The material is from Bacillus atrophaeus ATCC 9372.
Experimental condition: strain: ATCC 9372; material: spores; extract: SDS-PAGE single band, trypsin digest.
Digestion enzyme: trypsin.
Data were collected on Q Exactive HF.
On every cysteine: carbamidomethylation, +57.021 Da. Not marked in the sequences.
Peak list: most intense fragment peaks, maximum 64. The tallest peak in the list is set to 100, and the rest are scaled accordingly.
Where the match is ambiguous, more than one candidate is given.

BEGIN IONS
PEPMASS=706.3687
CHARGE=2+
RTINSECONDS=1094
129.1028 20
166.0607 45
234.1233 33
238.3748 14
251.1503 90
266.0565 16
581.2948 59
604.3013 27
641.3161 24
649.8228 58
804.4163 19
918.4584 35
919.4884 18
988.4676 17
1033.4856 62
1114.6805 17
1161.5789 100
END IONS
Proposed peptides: {"IHKDNSISVQDR": 0.99}
PTMs: none
Elemental formula: C58H98N20O21
Cleavages seen: 6 of 11
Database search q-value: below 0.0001
Protein: DNA topoisomerase 4 subunit B (parE, A0ABM5LWY9)
Species: Bacillus atrophaeus
Residues whose order the peaks leave open: S6-I7, S8-R12
Fragment ions:
604.3013	y5
804.4163	y7
918.4584	y8
1033.4856	y9
1161.5789	y10
581.2948	y10^2
649.8228	y11^2
251.1503	b2